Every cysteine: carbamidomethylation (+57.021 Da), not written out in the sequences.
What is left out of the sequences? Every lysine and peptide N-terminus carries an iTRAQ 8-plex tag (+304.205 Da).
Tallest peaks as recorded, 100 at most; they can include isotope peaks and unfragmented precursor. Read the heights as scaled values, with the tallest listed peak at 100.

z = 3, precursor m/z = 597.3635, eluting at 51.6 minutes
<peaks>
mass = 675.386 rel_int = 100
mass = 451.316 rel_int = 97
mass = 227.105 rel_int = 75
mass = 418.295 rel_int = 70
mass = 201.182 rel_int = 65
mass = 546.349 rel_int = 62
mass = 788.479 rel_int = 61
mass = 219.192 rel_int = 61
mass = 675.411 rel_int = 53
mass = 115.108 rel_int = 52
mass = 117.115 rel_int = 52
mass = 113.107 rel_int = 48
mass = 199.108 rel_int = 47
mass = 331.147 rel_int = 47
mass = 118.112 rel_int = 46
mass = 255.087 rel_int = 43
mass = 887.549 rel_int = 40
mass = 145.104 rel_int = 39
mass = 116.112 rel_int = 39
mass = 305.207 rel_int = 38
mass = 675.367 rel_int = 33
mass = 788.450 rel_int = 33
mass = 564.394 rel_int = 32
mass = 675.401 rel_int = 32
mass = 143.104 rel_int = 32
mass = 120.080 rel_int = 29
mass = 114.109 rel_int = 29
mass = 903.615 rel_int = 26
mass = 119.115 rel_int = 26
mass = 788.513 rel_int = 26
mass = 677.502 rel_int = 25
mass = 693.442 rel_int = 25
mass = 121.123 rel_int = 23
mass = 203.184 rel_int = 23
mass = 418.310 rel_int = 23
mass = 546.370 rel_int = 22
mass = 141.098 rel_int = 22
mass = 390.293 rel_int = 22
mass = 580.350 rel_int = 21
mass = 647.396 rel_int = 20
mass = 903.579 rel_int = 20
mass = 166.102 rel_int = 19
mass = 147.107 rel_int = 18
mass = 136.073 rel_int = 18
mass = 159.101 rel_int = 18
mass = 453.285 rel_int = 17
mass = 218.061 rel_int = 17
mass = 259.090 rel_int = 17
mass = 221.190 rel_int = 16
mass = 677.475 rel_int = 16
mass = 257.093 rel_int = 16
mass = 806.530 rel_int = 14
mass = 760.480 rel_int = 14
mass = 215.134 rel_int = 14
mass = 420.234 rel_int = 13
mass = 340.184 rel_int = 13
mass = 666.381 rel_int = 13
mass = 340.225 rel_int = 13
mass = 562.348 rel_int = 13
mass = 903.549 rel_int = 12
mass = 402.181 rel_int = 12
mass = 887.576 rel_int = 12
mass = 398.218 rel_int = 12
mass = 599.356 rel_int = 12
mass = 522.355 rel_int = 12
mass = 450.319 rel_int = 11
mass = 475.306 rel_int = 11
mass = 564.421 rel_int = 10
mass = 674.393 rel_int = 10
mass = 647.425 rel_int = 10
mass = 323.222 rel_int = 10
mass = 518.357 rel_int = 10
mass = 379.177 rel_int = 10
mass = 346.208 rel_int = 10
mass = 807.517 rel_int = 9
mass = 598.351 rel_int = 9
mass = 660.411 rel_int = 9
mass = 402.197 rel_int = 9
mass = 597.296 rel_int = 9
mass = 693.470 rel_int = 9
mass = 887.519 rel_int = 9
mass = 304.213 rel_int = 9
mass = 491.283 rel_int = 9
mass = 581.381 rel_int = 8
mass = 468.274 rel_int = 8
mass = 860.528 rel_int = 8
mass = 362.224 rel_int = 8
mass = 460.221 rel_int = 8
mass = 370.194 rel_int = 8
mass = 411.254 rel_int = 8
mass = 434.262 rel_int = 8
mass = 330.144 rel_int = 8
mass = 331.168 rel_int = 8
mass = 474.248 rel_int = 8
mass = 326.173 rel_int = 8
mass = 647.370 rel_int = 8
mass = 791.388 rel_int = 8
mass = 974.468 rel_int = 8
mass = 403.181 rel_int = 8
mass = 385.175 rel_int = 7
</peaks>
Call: LQELVPELLK - 50%; alternatively IQELVPELLK - 50%
The I/L forms fit the peaks equally well.
Neutral mass: 1789.069 Da
What each peak is (first sequence):
- y1, 451.316
- y2, 564.394
- y3, 677.475
- y4, 806.530
- y5, 903.579
- b1, 418.295
- b2, 546.349
- b3, 675.401
- b4, 788.479
- b5, 887.549
- y4-H2O, 788.513
- a1, 390.293
- a2, 518.357
- a3, 647.396
- a4, 760.480
- int PEL, 340.184
- reporter, 113.107
- reporter, 114.109
- reporter, 115.108
- reporter, 116.112
- reporter, 117.115
- reporter, 118.112
- reporter, 119.115
- reporter, 121.123

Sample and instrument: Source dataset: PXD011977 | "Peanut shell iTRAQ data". organism=Arachis hypogaea. Sample conditions: run type: fraction series; material: shell; extract: high-pH reversed-phase peptide fraction; itraq channels: mixed treatment conditions. Protein cleavage by trypsin. Instrument: TripleTOF 5600.